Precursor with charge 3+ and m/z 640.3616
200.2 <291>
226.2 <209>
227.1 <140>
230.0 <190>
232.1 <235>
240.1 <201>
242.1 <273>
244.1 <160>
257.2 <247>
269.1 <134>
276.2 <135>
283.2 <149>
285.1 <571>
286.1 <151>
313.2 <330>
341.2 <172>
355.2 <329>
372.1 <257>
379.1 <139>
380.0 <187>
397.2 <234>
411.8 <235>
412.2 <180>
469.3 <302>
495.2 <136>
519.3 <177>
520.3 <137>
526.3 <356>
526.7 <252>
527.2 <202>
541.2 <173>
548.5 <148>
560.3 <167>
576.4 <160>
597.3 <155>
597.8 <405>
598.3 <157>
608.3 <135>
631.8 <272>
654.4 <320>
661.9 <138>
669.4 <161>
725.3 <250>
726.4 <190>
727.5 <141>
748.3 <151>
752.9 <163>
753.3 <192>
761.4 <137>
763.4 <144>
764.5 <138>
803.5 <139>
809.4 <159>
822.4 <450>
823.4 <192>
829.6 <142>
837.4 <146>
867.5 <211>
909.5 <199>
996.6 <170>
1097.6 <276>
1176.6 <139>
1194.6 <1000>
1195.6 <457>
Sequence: GNILQAKPTSSPAKGPPQK - 99%
Calculated monoisotopic mass: 1918.0636 Da
Error: -0.3 ppm
Share of listed intensity explained: 42%
Cleavages seen: 8 of 18
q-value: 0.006
Protein: Treacle protein (TCOF1, Q13428)
Position in protein: 573-591
Peptide ends: one end was not made by the enzyme
Order not shown by the fragments: G1-I3, Q5-A6, K7-T9, S11-A13, K14-G15, P17-K19
Peak identities: 257.2 (a3 or y2-H2O), 285.1 (b3), 355.2 (y3-NH3), 372.1 (y3), 411.8 (b8 2+ or y8 2+), 469.3 (y4), 526.3 (y5 or b5), 597.3 (b6), 597.8 (y12 2+ or b12 2+), 654.4 (y6), 661.9 (y13 2+), 725.3 (y7 or b7), 761.4 (y15 2+), 822.4 (y8 or b8), 909.5 (y9), 996.6 (y10), 1097.6 (y11 or b11), 1176.6 (b12-H2O or y12-H2O), 1194.6 (y12 or b12)

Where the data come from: The sample comes from Homo sapiens. Recorded for this sample: strain: HEK293A; material: cells; genotype: co-transfected NTD-RRP1B and CTD-PP1g split TurboID; treatment: biotin labeling; time: 4 h biotin labeling; extract: streptavidin affinity purification, on-bead digestion. Digested with trypsin. MS instrument: LTQ Orbitrap | fragmentation: HCD. Expect fragment mass errors of up to 0.5 m/z.